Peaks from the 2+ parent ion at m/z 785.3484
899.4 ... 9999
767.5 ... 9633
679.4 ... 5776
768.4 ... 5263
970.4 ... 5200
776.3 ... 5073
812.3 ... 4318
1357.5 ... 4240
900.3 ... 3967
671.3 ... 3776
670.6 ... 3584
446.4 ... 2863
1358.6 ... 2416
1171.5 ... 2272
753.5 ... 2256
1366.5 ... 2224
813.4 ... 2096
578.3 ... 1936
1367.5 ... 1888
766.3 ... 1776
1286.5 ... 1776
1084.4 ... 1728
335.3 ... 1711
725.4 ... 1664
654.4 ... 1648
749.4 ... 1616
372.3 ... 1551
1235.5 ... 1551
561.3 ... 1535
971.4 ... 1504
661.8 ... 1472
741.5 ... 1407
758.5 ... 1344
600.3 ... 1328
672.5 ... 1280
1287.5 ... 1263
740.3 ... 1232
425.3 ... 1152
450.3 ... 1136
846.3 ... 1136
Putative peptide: VIADSNASSM[+15.9949]QDMGK, 99%
Order taken from the database: V1-I2, G14-K15
Peak identities:
899.4 ... 9999 [y8]
767.5 ... 9633 [?]
679.4 ... 5776 [y13²⁺]
768.4 ... 5263 [?]
970.4 ... 5200 [y9]
776.3 ... 5073 [precursor-H2O²⁺]
812.3 ... 4318 [y7]
1357.5 ... 4240 [y13]
900.3 ... 3967 [y8 iso1]
671.3 ... 3776 [b7]
670.6 ... 3584 [?]
446.4 ... 2863 [?]
1358.6 ... 2416 [y13 iso1]
1171.5 ... 2272 [y11]
753.5 ... 2256 [?]
1366.5 ... 2224 [b13]
813.4 ... 2096 [y7 iso1]
578.3 ... 1936 [y5]
1367.5 ... 1888 [b13 iso1]
766.3 ... 1776 [?]
1286.5 ... 1776 [y12]
1084.4 ... 1728 [y10]
335.3 ... 1711 [y3]
725.4 ... 1664 [y6]
654.4 ... 1648 [b7-NH3]
749.4 ... 1616 [?]
372.3 ... 1551 [?]
1235.5 ... 1551 [b12]
561.3 ... 1535 [y5-NH3]
971.4 ... 1504 [y9 iso1]
661.8 ... 1472 [?]
741.5 ... 1407 [?]
758.5 ... 1344 [?]
600.3 ... 1328 [b6]
672.5 ... 1280 [b7 iso1]
1287.5 ... 1263 [y12 iso1]
740.3 ... 1232 [b8-H2O]
425.3 ... 1152 [?]
450.3 ... 1136 [y4]
846.3 ... 1136 [?]

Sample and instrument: Species listed for the study: Bathymodiolus thermophilus and Bathymodiolus azoricus. The sample: material: gill tissue. Protein cleavage by trypsin. MS2 resolution: low (0.5 m/z tolerance).